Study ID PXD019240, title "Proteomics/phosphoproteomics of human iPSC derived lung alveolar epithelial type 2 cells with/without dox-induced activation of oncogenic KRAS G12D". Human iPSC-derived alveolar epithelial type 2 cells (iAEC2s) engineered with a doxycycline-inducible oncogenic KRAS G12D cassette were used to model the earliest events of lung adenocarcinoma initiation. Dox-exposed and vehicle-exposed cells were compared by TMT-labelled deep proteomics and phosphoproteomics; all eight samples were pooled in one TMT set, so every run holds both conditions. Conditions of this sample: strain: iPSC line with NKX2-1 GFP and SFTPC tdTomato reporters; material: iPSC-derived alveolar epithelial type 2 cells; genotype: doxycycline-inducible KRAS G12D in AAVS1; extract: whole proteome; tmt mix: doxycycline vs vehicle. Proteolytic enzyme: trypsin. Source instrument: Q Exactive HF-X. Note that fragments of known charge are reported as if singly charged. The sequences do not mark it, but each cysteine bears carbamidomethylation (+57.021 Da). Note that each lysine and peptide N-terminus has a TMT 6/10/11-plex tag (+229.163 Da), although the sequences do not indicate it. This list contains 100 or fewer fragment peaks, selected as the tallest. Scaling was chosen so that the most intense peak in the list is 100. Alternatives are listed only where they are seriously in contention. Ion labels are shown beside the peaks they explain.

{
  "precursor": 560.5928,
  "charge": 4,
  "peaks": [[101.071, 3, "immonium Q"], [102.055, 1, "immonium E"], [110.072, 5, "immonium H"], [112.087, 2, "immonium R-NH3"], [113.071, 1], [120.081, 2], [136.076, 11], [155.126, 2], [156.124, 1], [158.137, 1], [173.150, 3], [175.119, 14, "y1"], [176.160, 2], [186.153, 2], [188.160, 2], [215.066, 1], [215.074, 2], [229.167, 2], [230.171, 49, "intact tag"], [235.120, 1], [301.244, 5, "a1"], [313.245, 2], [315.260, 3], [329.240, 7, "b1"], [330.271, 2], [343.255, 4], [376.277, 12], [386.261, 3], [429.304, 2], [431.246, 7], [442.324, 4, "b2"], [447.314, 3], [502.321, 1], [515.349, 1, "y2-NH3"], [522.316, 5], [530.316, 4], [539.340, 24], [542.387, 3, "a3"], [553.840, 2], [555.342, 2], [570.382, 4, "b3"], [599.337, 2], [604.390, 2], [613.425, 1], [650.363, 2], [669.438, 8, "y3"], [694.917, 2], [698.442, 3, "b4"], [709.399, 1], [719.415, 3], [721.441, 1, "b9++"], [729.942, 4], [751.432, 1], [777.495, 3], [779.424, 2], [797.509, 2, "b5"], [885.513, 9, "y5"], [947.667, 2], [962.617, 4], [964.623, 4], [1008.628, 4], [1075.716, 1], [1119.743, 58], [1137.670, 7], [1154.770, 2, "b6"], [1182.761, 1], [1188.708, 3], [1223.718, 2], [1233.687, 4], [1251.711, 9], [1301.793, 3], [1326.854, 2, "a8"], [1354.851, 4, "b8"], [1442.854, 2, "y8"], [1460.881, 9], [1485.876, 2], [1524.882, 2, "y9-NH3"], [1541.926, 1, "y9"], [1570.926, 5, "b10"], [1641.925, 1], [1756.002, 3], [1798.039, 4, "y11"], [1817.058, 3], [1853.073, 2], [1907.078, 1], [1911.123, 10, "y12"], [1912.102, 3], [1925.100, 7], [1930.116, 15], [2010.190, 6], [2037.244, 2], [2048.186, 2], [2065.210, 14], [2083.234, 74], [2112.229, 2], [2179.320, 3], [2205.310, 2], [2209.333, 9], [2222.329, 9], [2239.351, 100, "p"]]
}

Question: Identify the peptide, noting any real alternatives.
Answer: VLQQVKAESEHKR (almost certain, 99%)

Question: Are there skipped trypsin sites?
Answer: Yes, 2; the enzyme did not cut after K6 and K12.

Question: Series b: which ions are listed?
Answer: b1, b2, b3, b4, b5, b6, b8, b9 and b10.

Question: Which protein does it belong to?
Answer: Myosin-10 (MYH10, P35580), residues 1242 to 1254.